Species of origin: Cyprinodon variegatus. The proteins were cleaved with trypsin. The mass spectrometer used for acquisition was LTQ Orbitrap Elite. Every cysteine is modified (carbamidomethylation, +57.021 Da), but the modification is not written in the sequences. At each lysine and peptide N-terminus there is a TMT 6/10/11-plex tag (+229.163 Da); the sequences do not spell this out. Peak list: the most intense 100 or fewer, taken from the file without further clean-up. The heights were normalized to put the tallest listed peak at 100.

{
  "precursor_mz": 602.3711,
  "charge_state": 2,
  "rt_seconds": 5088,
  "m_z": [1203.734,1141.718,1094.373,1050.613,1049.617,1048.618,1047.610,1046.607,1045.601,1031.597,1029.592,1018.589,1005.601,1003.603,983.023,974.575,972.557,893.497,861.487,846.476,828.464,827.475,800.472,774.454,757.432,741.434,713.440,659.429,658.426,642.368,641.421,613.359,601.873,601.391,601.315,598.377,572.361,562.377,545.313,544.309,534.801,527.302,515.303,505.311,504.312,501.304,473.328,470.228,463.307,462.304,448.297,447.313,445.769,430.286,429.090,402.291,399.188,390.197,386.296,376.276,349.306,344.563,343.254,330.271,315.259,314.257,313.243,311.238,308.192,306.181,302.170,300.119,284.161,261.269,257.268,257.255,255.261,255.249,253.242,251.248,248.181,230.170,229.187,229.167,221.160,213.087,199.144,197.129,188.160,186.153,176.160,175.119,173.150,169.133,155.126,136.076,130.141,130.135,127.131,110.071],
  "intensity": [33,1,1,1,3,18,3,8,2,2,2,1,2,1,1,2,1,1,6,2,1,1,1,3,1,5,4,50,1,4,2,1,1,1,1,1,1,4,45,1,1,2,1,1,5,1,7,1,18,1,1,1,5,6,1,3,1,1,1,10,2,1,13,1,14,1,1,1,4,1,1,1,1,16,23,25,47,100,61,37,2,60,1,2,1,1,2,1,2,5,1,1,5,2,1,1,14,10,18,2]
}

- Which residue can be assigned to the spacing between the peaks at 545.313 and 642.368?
  Difference 97.055, in line with proline (P) (residue mass 97.053).

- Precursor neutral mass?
  1202.728 Da; that is (m/z − 1.00728) times 2.

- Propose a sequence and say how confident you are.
  LSDPVSK
Certainty: high
Also possible: nothing close

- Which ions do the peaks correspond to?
  230.170  whole tag
659.429  y4
545.313  b3
1203.734  parent
127.131  reporter ion
463.307  y2
130.141  reporter ion
315.259  a1
343.254  b1
376.276  y1
130.135  reporter ion
861.487  y6
430.286  b2
741.434  b5
642.368  b4
562.377  y3
713.440  a5
774.454  y5
402.291  a2
527.302  b3-H2O
641.421  y4-H2O
284.161  int PVS
300.119  int SDP
800.472  a6
828.464  b6
399.188  int SDPV
757.432  y5-NH3

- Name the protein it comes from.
  Cystathionine beta-synthase (A0A3Q2D3F5), residues 499 to 505.

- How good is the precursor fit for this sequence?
  Against the calculated m/z of 602.3711, the error is 0.0 ppm.

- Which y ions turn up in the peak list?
  y1, y2, y3, y4, y5 and y6.